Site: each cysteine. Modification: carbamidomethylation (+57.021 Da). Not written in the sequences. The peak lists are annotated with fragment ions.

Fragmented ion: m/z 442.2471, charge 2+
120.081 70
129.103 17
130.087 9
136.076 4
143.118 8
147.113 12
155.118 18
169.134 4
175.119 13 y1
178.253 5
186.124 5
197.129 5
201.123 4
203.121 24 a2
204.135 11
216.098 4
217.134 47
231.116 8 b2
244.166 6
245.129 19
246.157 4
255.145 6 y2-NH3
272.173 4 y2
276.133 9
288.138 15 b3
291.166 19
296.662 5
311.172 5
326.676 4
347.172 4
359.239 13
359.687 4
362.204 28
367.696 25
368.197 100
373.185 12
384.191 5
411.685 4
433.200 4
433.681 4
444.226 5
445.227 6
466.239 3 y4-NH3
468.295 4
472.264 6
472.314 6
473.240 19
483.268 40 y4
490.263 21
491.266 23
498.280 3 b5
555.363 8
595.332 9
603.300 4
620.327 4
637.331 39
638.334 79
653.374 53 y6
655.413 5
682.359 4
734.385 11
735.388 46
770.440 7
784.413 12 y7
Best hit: VMGIPNPR (0.99)
Formula: C38H66N12O10S; Monoisotopic mass: 882.4746 Da; Share of listed intensity explained: 19%; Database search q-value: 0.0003; Neutral mass: 882.480 Da
Probable co-eluting peptide: FPFQASGK (2+), giving y1 147.11, y2 204.14, b2 245.13, y3 291.17, y4 362.20, y5 490.26, y6 637.33, y7 734.39

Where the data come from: Species of origin: Moorella thermoacetica ATCC 39073. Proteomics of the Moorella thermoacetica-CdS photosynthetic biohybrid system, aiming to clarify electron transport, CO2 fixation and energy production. Proteins extracted with 1% SDS and 8 M urea, sonicated, trypsin digested, C18 spin column cleanup; EASY-nano-LC 1200 coupled to Orbitrap Fusion Lumos, DDA, label-free. The proteins had been digested by trypsin. Instrument = Orbitrap Fusion Lumos; fragmentation = HCD.